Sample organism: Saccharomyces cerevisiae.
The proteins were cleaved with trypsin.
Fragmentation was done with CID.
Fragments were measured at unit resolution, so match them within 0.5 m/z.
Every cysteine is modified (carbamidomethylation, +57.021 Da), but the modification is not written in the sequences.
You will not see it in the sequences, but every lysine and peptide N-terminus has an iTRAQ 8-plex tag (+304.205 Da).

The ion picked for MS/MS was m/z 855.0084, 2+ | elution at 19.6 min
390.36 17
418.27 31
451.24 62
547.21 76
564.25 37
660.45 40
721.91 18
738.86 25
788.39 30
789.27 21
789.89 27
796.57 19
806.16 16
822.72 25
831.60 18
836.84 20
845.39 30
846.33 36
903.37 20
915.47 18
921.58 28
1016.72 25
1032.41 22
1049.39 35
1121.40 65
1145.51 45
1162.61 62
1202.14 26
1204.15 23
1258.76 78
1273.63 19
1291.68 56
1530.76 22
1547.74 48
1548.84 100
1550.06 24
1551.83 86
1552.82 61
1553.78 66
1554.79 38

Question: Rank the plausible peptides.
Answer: {"LELQNNELK": "99%"}

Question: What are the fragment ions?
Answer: y1 at 451.24 | y2 at 564.25 | y5 at 921.58 | y6 at 1049.39 | y7 at 1162.61 | y8 at 1291.68 | b1 at 418.27 | b2 at 547.21 | b3 at 660.45 | b4 at 788.39 | b6 at 1016.72 | b7 at 1145.51 | b8 at 1258.76 | y5-H2O at 903.37 | y6-NH3 at 1032.41 | y8-H2O at 1273.63 | a1 at 390.36 | prec-H2O++ at 846.33

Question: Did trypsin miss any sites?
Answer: Missed sites: 0.

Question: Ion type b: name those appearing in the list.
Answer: b1, b2, b3, b4, b6, b7 and b8.

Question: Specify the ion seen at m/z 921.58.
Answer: m/z 921.58 is y5: the last 5 residues (NNELK), charge 1+.

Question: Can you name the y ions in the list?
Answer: y1, y2, y5, y6, y7 and y8.